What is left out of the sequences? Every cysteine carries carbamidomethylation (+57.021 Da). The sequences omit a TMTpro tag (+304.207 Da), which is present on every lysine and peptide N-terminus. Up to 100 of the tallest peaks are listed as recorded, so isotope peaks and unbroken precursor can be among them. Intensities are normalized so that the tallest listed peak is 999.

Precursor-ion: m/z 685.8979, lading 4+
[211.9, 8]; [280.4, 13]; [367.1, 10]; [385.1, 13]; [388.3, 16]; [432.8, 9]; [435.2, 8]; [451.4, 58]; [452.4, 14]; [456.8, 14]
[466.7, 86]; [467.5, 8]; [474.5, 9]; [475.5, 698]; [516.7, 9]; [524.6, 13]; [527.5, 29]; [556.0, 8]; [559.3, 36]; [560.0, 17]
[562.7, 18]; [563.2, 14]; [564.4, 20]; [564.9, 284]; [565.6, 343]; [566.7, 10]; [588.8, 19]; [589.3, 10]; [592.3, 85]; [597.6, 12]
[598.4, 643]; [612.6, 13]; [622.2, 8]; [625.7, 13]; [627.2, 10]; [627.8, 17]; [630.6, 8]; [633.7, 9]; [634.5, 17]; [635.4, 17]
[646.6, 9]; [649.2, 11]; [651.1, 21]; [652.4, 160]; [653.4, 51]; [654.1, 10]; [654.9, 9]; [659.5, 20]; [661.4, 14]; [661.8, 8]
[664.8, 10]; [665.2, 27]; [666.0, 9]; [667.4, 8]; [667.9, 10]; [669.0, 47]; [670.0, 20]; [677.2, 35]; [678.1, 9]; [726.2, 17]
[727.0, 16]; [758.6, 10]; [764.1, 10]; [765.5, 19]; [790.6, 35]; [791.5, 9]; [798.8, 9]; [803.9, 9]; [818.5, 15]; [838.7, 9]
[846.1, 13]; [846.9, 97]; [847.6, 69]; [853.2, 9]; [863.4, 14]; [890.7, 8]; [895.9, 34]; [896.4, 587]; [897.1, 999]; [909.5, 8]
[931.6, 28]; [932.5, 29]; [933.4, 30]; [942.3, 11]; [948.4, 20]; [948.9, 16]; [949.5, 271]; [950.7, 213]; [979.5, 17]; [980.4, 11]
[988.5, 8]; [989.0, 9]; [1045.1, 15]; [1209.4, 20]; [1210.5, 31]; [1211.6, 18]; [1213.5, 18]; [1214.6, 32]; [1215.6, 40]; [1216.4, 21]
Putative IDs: {"AASGTKEDPNLVPSISNK": "99%"}
Mods: only the fixed ones
Elemental formula: C101[13C]21H205N25[15N]6O38
Precursor error: +1.3 ppm
Intensity explained: 40%
Bonds covered: 6 of 17
Neutral mass: 2739.562 Da
Peak identities:
mz,ion
451.4,y1
452.4,y1 isotope
475.5,y6^2+
565.6,y2
566.7,y2 isotope
652.4,y3
653.4,y3 isotope
790.6,b10^2+
846.9,b11^2+
896.4,b12^2+
931.6,y6-H2O
932.5,y6-NH3
949.5,y6

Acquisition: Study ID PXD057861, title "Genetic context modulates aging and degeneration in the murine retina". The sample comes from Mus musculus. The protein sample was treated with trypsin for digestion. MS2 spectra: CID, acquired on Orbitrap Eclipse. Fragments were measured at unit resolution, so match them within 0.5 m/z.